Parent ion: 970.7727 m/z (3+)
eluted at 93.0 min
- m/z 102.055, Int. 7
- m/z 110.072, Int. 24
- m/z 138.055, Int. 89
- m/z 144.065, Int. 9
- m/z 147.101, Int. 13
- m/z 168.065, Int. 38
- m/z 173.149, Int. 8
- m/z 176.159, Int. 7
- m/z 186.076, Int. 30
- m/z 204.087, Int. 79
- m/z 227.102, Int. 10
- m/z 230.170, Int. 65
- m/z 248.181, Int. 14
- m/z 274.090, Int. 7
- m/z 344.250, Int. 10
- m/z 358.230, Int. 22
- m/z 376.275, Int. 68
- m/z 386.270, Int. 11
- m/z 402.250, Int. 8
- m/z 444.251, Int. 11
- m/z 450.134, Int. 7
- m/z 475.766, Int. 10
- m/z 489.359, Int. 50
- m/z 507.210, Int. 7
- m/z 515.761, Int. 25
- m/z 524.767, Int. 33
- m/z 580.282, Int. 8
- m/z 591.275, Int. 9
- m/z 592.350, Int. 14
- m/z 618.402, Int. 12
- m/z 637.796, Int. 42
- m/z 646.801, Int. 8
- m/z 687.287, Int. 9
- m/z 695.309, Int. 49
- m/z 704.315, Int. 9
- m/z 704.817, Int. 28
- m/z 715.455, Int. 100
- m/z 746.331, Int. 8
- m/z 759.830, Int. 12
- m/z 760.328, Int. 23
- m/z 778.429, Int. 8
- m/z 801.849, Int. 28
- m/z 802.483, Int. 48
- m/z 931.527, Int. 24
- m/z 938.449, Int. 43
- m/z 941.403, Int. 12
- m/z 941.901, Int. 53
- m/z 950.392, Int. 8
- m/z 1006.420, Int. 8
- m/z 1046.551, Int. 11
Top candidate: [+229.1629]-RHS[+79.9663]WHDEDDETFDESPELK[+229.1629]
Est. probability: 99%
Modified residues: a TMT 6/10/11-plex tag on the N-terminus, phosphorylation on S3 and a TMT 6/10/11-plex tag on K19
Chemical formula: C117[13C]8H183N30[15N]2O46P
Share of listed intensity explained: 50%
Bonds covered: 8 of 18
From protein: Protein piccolo (Pclo, Q9QYX7)
Residues: 1561-1579
Measured neutral mass: 2909.296 Da
Fragment ions: y1 +K[+229.1629] (376.275); y2 +L (489.359); y3 +E (618.402); y4 +P (715.455); y4^2 (358.230); y5 +S (802.483); y6 +E (931.527); y7 +D (1046.551); b1 +[+229.1629]-R (386.270); b3-98 (592.350); b4-98 (778.429); b6-98^2 (515.761); b7-98^2 (580.282); b8-98^2 (637.796); b9-98^2 (695.309); b10-98^2 (759.830); b13-98^2 (941.403); int. PE (227.102); imm(E) (102.055); imm(H) (110.072); intact tag (230.170)

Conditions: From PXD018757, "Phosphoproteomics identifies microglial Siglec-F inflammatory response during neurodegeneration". Material from Mus musculus was analysed. Recorded for this sample: method: TMT labelled, phosphopeptide enrichment, LC-MS/MS. The proteins had been digested by trypsin. Fragmentation was done with HCD.